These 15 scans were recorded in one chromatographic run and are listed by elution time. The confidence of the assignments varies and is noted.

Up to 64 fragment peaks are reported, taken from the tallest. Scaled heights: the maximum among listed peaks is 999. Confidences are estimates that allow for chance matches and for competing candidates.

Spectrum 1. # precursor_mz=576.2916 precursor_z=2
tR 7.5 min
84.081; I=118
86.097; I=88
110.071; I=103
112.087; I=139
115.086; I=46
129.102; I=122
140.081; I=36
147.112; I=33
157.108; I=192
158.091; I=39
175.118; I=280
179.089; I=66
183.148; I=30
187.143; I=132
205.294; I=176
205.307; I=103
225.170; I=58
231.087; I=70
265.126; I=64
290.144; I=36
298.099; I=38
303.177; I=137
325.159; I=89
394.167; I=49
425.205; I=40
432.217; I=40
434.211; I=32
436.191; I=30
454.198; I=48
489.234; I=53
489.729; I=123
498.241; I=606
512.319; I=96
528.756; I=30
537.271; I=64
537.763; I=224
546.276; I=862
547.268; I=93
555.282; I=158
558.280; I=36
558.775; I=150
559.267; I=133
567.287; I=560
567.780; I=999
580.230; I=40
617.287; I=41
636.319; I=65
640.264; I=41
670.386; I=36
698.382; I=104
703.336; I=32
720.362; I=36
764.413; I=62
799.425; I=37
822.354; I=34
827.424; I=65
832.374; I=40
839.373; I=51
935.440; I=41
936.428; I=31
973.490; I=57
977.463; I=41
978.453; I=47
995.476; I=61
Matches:
#1 RLLEGEEQR plus a sodium ion in place of a proton (+21.982 Da), site not determined [0.90]
Measured neutral mass: 1150.569 Da
Annotation: 86.097: imm. L/I | 112.087: imm. R-NH3 | 157.108: y1-H2O+ | 158.091: y1-NH3+ | 175.118: y1+ | 303.177: y2+ | 425.205: b7++ | 436.191: y3-H2O+ | 454.198: y3+ | 489.234: b8++ | 489.729: y8-NH3++ | 498.241: y8++ | 512.319: b4+ | 567.287: precursor-H2O++ | 567.780: precursor-NH3++ | 640.264: y5+ | 670.386: a6+ | 698.382: b6+ | 832.374: b7-NH3+ | 977.463: b8+ | 978.453: y8-NH3+ | 995.476: y8+

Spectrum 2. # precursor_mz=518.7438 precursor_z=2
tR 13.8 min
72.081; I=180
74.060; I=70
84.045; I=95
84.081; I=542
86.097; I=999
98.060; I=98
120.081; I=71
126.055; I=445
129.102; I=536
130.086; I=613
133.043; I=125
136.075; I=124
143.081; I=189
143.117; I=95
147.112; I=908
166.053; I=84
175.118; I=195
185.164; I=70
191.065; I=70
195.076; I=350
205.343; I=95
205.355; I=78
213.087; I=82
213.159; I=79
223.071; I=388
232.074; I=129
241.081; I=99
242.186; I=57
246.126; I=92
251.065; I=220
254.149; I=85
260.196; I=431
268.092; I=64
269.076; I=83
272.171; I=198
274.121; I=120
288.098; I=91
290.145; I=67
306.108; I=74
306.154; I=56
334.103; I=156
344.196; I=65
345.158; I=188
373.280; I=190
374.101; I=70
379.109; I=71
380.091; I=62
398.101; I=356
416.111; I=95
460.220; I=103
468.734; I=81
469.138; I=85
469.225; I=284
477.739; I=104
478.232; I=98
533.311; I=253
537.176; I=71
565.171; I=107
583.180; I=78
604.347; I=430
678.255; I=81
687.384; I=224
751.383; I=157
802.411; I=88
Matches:
#1 (ac)-QDM(ox)AC(cam)LLK [0.80]
Measured neutral mass: 1035.473 Da
Annotation: 84.045: imm. Q-NH3 | 84.081: imm. K-NH3 | 86.097: imm. L/I | 129.102: y1-H2O+ | 130.086: y1-NH3+ | 133.043: imm. C(cam) | 143.081: a1+ | 147.112: y1+ | 242.186: y2-H2O+ | 260.196: y2+ | 268.092: b2-H2O+ | 269.076: b2-NH3+ | 345.158: int AC(cam)L | 373.280: y3+ | 379.109: int M(ox)AC(cam) | 416.111: b3-NH3+ | 533.311: y4+ | 604.347: y5+ | 687.384: y6-CH4SO+ | 751.383: y6+ | 802.411: y7-CH4SO+

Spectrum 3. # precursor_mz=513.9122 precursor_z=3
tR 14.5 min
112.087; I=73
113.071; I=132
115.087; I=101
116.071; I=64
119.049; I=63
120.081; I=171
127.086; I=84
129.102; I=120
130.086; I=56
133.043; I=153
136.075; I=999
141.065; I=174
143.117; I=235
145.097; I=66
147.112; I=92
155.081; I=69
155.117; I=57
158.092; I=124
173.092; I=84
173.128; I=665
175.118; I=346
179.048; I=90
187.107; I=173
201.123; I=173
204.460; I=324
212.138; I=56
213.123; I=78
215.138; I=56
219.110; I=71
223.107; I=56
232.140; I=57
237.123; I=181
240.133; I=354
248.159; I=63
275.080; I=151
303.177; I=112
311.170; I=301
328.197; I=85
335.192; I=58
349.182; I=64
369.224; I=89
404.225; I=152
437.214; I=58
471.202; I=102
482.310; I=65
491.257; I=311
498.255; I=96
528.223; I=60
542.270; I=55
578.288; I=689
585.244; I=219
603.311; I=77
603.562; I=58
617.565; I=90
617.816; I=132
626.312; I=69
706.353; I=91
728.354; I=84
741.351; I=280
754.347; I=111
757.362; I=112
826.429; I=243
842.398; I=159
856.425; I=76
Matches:
#1 (+26)-GGVAC(cam)GGLTYSSTAGR [0.90]
Modified residues: an acetaldehyde adduct on the N-terminus and carbamidomethylation on C5 | Intensity explained: 53% | Measured neutral mass: 1538.715 Da | Order not shown by the fragments: G1-G2
Annotation: 112.087: imm. R-NH3 | 113.071: a2+ | 133.043: imm. C(cam) | 136.075: imm. Y | 141.065: b2+ | 145.097: int TA-CO | 155.081: int TA-H2O | 158.092: y1-NH3+ | 173.092: int TA | 175.118: y1+ | 212.138: a3+ | 215.138: int LT | 232.140: y2+ | 240.133: b3+ | 275.080: int C(cam)GG | 303.177: y3+ | 311.170: b4+ | 404.225: y4+ | 471.202: b5+ | 491.257: y5+ | 528.223: b6+ | 578.288: y6+ | 585.244: b7+ | 741.351: y7+ | 842.398: y8+

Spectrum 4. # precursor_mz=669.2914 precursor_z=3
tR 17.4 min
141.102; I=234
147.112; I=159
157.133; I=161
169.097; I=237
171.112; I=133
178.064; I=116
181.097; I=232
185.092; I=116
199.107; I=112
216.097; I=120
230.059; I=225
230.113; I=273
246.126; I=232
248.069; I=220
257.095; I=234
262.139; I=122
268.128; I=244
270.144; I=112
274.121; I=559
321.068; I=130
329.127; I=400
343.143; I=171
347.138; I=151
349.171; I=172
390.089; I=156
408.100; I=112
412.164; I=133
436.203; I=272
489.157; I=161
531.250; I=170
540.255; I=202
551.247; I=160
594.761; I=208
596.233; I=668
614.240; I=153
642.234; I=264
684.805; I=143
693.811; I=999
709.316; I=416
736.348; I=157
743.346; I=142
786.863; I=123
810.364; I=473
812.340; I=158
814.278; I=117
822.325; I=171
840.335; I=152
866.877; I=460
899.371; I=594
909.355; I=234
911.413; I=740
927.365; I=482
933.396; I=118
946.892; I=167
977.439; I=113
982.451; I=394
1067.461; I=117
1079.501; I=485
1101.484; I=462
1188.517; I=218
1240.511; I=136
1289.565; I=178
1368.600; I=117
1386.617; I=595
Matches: not identified
Measured neutral mass: 2004.852 Da

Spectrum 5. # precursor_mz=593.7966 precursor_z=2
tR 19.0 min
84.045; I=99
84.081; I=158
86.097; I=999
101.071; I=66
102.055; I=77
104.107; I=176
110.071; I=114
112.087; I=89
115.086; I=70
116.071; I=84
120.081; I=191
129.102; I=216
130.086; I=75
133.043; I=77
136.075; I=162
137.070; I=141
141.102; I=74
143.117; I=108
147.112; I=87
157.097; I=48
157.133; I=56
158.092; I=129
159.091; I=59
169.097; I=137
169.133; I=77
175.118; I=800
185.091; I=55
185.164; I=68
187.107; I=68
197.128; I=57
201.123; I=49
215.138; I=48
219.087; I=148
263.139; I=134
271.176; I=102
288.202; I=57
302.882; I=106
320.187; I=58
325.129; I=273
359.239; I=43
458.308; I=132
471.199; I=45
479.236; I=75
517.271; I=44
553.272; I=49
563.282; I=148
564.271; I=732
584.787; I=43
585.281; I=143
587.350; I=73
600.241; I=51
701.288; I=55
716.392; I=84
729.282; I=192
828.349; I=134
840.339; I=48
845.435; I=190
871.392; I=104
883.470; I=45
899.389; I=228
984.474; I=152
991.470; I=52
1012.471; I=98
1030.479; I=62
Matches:
#1 RYEEEVALR plus a sodium ion in place of a proton (+21.982 Da), site not determined [0.90]
Measured neutral mass: 1185.579 Da
Annotation: 84.045: imm. E-H2O | 86.097: imm. L/I | 102.055: imm. E | 112.087: imm. R-NH3 | 136.075: imm. Y | 158.092: y1-NH3+ | 175.118: y1+ | 271.176: y2-NH3+ | 288.202: y2+ | 359.239: y3+ | 458.308: y4+ | 471.199: b3+ | 584.787: precursor-H2O++ | 585.281: precursor-NH3++ | 587.350: y5+ | 600.241: b4+ | 701.288: a5+ | 716.392: y6+ | 729.282: b5+ | 828.349: b6+ | 871.392: a7+ | 899.389: b7+ | 984.474: a8+ | 1012.471: b8+ | 1030.479: y8+

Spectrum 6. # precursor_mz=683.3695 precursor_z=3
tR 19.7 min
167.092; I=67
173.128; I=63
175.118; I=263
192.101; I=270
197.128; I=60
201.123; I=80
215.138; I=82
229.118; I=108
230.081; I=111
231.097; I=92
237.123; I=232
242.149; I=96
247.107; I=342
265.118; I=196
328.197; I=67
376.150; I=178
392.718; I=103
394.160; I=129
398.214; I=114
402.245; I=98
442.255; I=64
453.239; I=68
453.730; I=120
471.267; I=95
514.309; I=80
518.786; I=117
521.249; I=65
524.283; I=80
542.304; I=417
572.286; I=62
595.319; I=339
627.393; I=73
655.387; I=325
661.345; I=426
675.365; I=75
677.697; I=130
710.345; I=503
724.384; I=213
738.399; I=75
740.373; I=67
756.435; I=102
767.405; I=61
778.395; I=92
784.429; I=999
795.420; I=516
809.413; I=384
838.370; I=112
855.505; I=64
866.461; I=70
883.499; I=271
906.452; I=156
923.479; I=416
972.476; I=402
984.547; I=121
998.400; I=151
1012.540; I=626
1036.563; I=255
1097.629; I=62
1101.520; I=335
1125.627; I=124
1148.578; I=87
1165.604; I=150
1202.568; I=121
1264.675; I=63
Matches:
#1 RTVNALEVELQAQH(cam)NLR [0.75]
Measured neutral mass: 2047.087 Da
Annotation: 173.128: int TV-CO | 175.118: y1+ | 201.123: int TV | 229.118: int EV | 242.149: int LQ | 328.197: b6++ | 392.718: b7++ | 398.214: y6++ | 402.245: y3+ | 442.255: b8++ | 453.730: y7-NH3++ | 471.267: b4+ | 514.309: a5+ | 518.786: y8++ | 542.304: b5+ | 627.393: a6+ | 655.387: b6+ | 677.697: precursor-NH3+++ | 724.384: y5+ | 756.435: a7+ | 767.405: b7-NH3+ | 778.395: y6-NH3+ | 784.429: b7+ | 795.420: y6+ | 855.505: a8+ | 883.499: b8+ | 906.452: y7-NH3+ | 923.479: y7+ | 984.547: a9+ | 1012.540: b9+ | 1036.563: y8+ | 1097.629: a10+ | 1125.627: b10+ | 1148.578: y9-NH3+ | 1165.604: y9+ | 1264.675: y10+

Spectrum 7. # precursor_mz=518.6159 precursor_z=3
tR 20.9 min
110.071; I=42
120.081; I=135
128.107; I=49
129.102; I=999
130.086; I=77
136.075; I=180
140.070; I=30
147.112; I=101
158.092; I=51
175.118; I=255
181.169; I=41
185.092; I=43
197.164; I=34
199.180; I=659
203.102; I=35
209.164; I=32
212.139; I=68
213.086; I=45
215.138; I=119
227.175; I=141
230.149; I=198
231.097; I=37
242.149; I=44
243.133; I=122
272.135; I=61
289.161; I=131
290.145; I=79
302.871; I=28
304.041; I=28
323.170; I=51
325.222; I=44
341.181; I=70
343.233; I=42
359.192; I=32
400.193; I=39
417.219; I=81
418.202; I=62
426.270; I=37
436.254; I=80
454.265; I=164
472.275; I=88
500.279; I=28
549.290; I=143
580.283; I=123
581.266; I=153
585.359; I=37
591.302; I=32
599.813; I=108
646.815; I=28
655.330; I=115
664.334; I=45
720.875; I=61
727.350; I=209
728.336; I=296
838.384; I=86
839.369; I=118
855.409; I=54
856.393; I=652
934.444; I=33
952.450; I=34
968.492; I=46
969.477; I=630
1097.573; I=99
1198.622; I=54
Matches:
#1 LLETKLQ(deam)FYQNR [0.45]
#2 LLETKLQFYQ(deam)NR [0.45]
#3 LLETKLQFYQN(deam)R [0.05]
Measured neutral mass: 1552.826 Da
Annotation (top candidate): 120.081: imm. F | 136.075: imm. Y | 158.092: y1-NH3+ | 175.118: y1+ | 199.180: a2+ | 203.102: int ET-CO | 209.164: b2-H2O+ | 212.139: int TK-H2O | 213.086: int ET-H2O | 215.138: int LE-CO | 227.175: b2+ | 230.149: int TK | 231.097: int ET | 243.133: int LE | 272.135: y2-NH3+ | 289.161: y2+ | 325.222: int TKL-H2O | 341.181: int ETK-H2O | 343.233: int TKL | 359.192: int ETK | 400.193: y3-NH3+ | 417.219: y3+ | 472.275: int LETK | 549.290: y8++ | 580.283: y4+ | 585.359: b5+ | 591.302: y9-NH3++ | 599.813: y9++ | 655.330: y10-H2O++ | 664.334: y10++ | 720.875: y11++ | 727.350: y5+ | 839.369: y6-NH3+ | 856.393: y6+ | 952.450: y7-NH3+ | 969.477: y7+ | 1097.573: y8+ | 1198.622: y9+

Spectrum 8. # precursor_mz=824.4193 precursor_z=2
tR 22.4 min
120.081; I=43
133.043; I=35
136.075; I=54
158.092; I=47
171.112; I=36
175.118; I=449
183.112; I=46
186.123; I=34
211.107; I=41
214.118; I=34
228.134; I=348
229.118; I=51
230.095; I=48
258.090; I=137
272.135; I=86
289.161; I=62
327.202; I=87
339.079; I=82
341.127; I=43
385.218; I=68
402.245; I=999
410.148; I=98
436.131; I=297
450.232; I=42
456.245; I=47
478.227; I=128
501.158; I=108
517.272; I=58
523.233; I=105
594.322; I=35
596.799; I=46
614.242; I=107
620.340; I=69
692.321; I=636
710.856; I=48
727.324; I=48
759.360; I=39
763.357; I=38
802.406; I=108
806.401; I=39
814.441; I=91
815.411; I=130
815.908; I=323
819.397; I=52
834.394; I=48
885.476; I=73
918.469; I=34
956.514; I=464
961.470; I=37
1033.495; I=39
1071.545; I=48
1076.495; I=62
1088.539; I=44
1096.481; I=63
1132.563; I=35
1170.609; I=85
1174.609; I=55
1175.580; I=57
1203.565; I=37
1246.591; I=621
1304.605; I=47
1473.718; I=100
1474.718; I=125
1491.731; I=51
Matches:
#1 LNVEVDAAPTVDLNR and a sodium ion in place of a proton (+21.982 Da), position not fixed by the fragments [0.90]
Measured neutral mass: 1646.824 Da
Annotation: 158.092: y1-NH3+ | 175.118: y1+ | 186.123: int NV-CO | 211.107: b2-NH3+ | 214.118: int NV | 228.134: b2+ | 229.118: int DL | 272.135: y2-NH3+ | 289.161: y2+ | 327.202: b3+ | 385.218: y3-NH3+ | 402.245: y3+ | 450.232: a4+ | 478.227: b4+ | 517.272: y4+ | 692.321: b6+ | 710.856: y13++ | 759.360: y14-NH3++ | 763.357: b7+ | 806.401: a8+ | 814.441: y7+ | 815.411: precursor-H2O++ | 815.908: precursor-NH3++ | 834.394: b8+ | 885.476: y8+ | 956.514: y9+ | 1071.545: y10+ | 1170.609: y11+ | 1246.591: b12+ | 1304.605: y12-NH3+ | 1473.718: b14+ | 1474.718: b14+ iso1

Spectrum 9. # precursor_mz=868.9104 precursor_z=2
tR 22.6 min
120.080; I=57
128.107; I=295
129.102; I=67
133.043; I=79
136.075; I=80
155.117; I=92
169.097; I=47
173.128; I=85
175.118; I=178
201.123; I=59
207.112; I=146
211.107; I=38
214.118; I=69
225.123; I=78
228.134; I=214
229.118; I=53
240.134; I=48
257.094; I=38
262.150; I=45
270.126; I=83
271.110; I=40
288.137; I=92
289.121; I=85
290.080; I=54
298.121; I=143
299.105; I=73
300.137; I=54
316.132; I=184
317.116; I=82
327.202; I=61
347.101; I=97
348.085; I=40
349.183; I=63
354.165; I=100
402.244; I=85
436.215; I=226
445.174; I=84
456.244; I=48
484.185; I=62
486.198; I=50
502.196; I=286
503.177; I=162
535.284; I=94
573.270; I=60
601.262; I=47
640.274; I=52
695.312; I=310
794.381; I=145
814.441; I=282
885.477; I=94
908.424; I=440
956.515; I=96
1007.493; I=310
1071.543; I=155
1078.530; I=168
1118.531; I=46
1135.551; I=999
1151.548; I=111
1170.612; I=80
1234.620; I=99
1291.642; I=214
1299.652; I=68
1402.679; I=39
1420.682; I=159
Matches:
#1 (carb)-LC(cam)EGVGAVNVC(cam)VSSSR [0.85]
Modified residues: carbamylation on the N-terminus, carbamidomethylation on C2 and carbamidomethylation on C11 | Intensity explained: 52% | Measured neutral mass: 1735.806 Da | Order not shown by the fragments: L1-C2
Annotation: 129.102: a1+ | 133.043: imm. C(cam) | 175.118: y1+ | 214.118: int VN | 228.134: int VGA | 262.150: y2+ | 290.080: int C(cam)E | 327.202: int VGAV | 347.101: int C(cam)EG | 349.183: y3+ | 436.215: y4+ | 535.284: y5+ | 695.312: y6+ | 794.381: y7+ | 908.424: y8+ | 1007.493: y9+ | 1078.530: y10+ | 1118.531: y11-NH3+ | 1135.551: y11+ | 1234.620: y12+ | 1291.642: y13+ | 1402.679: y14-H2O+ | 1420.682: y14+

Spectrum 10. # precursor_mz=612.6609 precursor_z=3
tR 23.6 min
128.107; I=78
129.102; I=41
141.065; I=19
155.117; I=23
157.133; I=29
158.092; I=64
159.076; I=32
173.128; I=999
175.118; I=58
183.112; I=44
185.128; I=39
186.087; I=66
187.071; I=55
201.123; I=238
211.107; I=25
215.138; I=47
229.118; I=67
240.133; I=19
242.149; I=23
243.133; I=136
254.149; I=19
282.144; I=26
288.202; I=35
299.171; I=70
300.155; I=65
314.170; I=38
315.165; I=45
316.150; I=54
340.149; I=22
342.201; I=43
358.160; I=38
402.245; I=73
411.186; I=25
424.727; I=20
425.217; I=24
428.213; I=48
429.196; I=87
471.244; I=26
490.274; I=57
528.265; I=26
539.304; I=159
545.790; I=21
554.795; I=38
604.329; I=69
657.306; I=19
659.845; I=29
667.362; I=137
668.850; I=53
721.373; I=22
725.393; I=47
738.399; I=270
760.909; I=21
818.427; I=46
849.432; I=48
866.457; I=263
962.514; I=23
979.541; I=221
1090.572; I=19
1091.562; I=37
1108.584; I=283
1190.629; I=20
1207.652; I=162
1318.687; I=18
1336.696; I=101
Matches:
#1 TVN(deam)ALEVELQAQHNLR [0.95]
#2 TVNALEVELQAQHNLR with an M+1 precursor [0.05]
Modified residues: deamidation on N3 | Intensity explained: 89% | Measured neutral mass: 1834.961 Da | Order not shown by the fragments: T1-V2
Annotation (top candidate): 157.133: int AL-CO | 158.092: y1-NH3+ | 159.076: int N(deam)A-CO | 173.128: a2+ | 175.118: y1+ | 183.112: b2-H2O+ | 185.128: int AL | 187.071: int N(deam)A | 201.123: b2+ | 211.107: int EV-H2O | 215.138: int LE-CO | 229.118: int EV | 242.149: int LQ | 243.133: int LE | 288.202: y2+ | 300.155: int N(deam)AL | 314.170: int ALE | 316.150: b3+ | 340.149: int EVE-H2O | 342.201: int LEV | 358.160: int EVE | 402.245: y3+ | 425.217: y7-NH3++ | 429.196: int N(deam)ALE | 471.244: int LEVE | 490.274: y8++ | 539.304: y4+ | 545.790: y9-H2O++ | 554.795: y9++ | 604.329: y10++ | 659.845: y11-H2O++ | 667.362: y5+ | 668.850: y11++ | 721.373: y6-NH3+ | 725.393: y12++ | 738.399: y6+ | 760.909: y13++ | 818.427: y14++ | 849.432: y7-NH3+ | 866.457: y7+ | 962.514: y8-NH3+ | 979.541: y8+ | 1090.572: y9-H2O+ | 1091.562: y9-NH3+ | 1108.584: y9+ | 1190.629: y10-NH3+ | 1207.652: y10+ | 1318.687: y11-H2O+ | 1336.696: y11+

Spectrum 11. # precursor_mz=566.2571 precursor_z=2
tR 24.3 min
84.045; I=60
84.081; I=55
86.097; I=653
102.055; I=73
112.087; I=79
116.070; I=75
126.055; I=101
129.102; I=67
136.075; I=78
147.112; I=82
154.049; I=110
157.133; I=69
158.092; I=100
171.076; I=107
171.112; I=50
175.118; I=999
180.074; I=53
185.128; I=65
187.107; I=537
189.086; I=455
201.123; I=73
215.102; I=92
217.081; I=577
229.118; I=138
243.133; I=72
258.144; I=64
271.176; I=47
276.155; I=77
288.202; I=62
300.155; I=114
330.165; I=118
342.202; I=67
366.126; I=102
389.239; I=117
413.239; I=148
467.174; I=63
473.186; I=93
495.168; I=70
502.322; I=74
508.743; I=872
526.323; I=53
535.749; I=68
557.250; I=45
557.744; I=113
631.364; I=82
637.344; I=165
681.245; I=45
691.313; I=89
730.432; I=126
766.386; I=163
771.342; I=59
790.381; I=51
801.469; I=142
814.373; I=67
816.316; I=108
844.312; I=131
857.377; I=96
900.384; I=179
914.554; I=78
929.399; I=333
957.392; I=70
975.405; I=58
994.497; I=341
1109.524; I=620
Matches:
#1 DVEEWYIR plus a sodium ion in place of a proton (+21.982 Da), site not determined [0.90]
Measured neutral mass: 1130.500 Da
Annotation: 84.045: imm. E-H2O | 86.097: imm. L/I | 102.055: imm. E | 112.087: imm. R-NH3 | 136.075: imm. Y | 158.092: y1-NH3+ | 175.118: y1+ | 271.176: y2-NH3+ | 288.202: y2+ | 366.126: b3+ | 467.174: a4+ | 495.168: b4+ | 557.250: precursor-H2O++ | 557.744: precursor-NH3++ | 637.344: y4+ | 681.245: b5+ | 766.386: y5+ | 816.316: a6+ | 844.312: b6+ | 929.399: a7+ | 957.392: b7+ | 994.497: y7+

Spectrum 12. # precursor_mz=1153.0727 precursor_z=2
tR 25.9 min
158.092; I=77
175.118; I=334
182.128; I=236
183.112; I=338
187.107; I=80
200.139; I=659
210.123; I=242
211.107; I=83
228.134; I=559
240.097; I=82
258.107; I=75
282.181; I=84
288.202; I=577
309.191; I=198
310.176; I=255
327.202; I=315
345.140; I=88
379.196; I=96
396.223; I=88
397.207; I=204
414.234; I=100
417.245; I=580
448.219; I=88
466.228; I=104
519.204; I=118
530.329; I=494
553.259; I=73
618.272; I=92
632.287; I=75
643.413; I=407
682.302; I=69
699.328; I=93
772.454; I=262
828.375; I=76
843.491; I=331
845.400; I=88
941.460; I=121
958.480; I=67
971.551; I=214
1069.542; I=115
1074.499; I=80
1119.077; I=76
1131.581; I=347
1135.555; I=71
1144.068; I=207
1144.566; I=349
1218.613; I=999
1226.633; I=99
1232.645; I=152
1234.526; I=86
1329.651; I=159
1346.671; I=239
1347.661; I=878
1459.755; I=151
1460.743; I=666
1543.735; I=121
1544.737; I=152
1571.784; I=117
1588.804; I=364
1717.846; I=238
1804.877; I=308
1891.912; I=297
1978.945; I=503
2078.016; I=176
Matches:
#1 QVVSSSEQLQ(deam)SC(cam)QAEIIELR [0.98]
Modified residues: deamidation on Q10 and carbamidomethylation on C12 | Intensity explained: 82% | Measured neutral mass: 2304.131 Da | Order not shown by the fragments: Q1-V2
Annotation: 158.092: y1-NH3+ | 175.118: y1+ | 187.107: int VS | 200.139: a2+ | 210.123: b2-H2O+ | 211.107: b2-NH3+ | 228.134: b2+ | 240.097: int EQ-H2O | 258.107: int EQ | 288.202: y2+ | 309.191: b3-H2O+ | 310.176: b3-NH3+ | 327.202: b3+ | 345.140: int SEQ | 396.223: b4-H2O+ | 397.207: b4-NH3+ | 414.234: b4+ | 417.245: y3+ | 530.329: y4+ | 643.413: y5+ | 699.328: b7-H2O+ | 772.454: y6+ | 828.375: b8-NH3+ | 843.491: y7+ | 845.400: b8+ | 941.460: b9-NH3+ | 958.480: b9+ | 971.551: y8+ | 1131.581: y9+ | 1144.068: precursor-H2O++ | 1144.566: precursor-NH3++ | 1218.613: y10+ | 1329.651: y11-H2O+ | 1347.661: y11+ | 1460.743: y12+ | 1571.784: y13-NH3+ | 1588.804: y13+ | 1717.846: y14+ | 1804.877: y15+ | 1891.912: y16+ | 1978.945: y17+ | 2078.016: y18+

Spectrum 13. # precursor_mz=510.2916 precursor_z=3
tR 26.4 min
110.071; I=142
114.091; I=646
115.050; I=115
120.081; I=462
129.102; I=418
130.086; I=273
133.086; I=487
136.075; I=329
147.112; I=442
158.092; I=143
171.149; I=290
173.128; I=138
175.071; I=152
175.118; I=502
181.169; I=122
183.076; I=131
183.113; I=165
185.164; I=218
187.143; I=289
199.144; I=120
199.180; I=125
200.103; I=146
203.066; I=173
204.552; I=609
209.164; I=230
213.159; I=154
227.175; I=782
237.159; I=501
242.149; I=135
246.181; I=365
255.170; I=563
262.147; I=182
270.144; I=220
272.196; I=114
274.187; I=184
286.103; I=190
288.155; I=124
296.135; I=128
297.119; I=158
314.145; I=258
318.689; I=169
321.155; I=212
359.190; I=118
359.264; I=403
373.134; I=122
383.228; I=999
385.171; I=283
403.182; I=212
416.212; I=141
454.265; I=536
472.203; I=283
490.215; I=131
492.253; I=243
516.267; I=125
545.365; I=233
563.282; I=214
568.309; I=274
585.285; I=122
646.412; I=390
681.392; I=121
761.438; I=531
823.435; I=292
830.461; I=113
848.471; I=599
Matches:
#1 (ac)-VLQANISDTSVIVK [0.90]
Modified residues: acetylation on the N-terminus | Intensity explained: 56% | Measured neutral mass: 1527.853 Da | Order not shown by the fragments: V1-L2, S10-V11
Annotation: 114.091: a1+ | 129.102: y1-H2O+ | 130.086: y1-NH3+ | 147.112: y1+ | 175.071: int SD-CO | 185.164: int VI-CO | 200.103: int QA | 203.066: int SD | 213.159: int VI | 227.175: a2+ | 237.159: b2-H2O+ | 242.149: int LQ | 246.181: y2+ | 255.170: b2+ | 270.144: int TSV-H2O | 288.155: int TSV | 314.145: int QAN | 359.264: y3+ | 383.228: b3+ | 403.182: int DTSV | 454.265: b4+ | 545.365: y5+ | 568.309: b5+ | 646.412: y6+ | 681.392: b6+ | 761.438: y7+ | 830.461: y8-H2O+ | 848.471: y8+

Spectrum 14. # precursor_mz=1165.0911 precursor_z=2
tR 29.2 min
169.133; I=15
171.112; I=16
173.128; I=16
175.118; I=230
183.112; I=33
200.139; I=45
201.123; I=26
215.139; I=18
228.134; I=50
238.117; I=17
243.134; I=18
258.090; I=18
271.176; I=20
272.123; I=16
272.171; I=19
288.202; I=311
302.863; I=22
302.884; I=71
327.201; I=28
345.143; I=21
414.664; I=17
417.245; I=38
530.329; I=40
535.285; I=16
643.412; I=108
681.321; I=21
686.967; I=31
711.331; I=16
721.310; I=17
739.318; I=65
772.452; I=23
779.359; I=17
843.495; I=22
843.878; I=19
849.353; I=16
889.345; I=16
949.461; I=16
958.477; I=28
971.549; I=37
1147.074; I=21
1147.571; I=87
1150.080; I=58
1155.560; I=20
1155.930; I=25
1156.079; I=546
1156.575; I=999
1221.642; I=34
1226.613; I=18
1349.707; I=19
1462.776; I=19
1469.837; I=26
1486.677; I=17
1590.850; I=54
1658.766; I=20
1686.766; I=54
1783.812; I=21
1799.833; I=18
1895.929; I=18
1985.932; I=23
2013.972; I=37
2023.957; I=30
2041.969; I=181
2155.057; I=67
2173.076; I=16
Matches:
#1 QVVSSSEQLQSYQAEIIELR with a sodium ion in place of a proton (+21.982 Da) (unlocalised) [0.90]
Measured neutral mass: 2328.168 Da
Annotation: 175.118: y1+ | 200.139: a2+ | 215.139: int EI-CO | 228.134: b2+ | 243.134: int EI | 271.176: y2-NH3+ | 288.202: y2+ | 327.201: b3+ | 417.245: y3+ | 530.329: y4+ | 643.412: y5+ | 711.331: a7+ | 721.310: b7-H2O+ | 739.318: b7+ | 772.452: y6+ | 843.495: y7+ | 949.461: y16-H2O++ | 958.477: y16++ | 971.549: y8+ | 1156.079: precursor-H2O++ | 1156.575: precursor-NH3++ | 1221.642: y10+ | 1349.707: y11+ | 1462.776: y12+ | 1486.677: b13+ | 1590.850: y13+ | 1658.766: a15+ | 1686.766: b15+ | 1799.833: b16+ | 1985.932: y17-NH3+ | 2013.972: a18+ | 2023.957: b18-H2O+ | 2041.969: b18+ | 2155.057: b19+

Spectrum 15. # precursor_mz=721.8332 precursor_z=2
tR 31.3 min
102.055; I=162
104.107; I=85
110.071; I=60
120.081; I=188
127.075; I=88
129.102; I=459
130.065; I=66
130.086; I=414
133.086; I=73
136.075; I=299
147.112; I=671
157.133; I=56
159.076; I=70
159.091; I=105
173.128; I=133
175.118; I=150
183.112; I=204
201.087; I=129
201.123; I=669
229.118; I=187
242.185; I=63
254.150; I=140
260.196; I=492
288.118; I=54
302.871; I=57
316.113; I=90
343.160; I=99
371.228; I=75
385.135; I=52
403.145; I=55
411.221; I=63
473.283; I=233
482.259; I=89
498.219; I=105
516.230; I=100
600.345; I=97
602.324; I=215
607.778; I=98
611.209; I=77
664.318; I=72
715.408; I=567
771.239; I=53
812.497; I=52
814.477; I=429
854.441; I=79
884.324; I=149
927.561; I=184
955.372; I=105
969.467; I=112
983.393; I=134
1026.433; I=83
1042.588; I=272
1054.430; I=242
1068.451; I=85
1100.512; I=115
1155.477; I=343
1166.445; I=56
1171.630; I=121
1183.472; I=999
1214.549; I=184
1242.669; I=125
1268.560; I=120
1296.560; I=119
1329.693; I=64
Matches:
#1 DLNMDC(cam)IVAEIK and a sodium ion in place of a proton (+21.982 Da), position not fixed by the fragments [0.90]
Measured neutral mass: 1441.652 Da
Annotation: 102.055: imm. E | 129.102: y1-H2O+ | 130.086: y1-NH3+ | 147.112: y1+ | 201.087: int AE | 201.123: a2+ | 229.118: b2+ | 242.185: y2-H2O+ | 260.196: y2+ | 343.160: b3+ | 371.228: y3-H2O+ | 607.778: y10++ | 611.209: b5+ | 664.318: y11++ | 771.239: b6+ | 884.324: b7+ | 969.467: y8+ | 983.393: b8+ | 1026.433: a9+ | 1054.430: b9+ | 1100.512: y9+ | 1155.477: a10+ | 1166.445: b10-NH3+ | 1183.472: b10+ | 1214.549: y10+ | 1268.560: a11+ | 1296.560: b11+

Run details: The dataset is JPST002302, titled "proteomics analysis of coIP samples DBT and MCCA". Taxonomy: Mus musculus. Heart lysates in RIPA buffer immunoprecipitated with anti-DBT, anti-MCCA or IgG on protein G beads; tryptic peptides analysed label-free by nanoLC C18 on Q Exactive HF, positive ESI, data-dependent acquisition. The sample: treatment: anti-MCCA antibody pull-down. The proteins underwent trypsin digestion. Method used for fragmentation: HCD.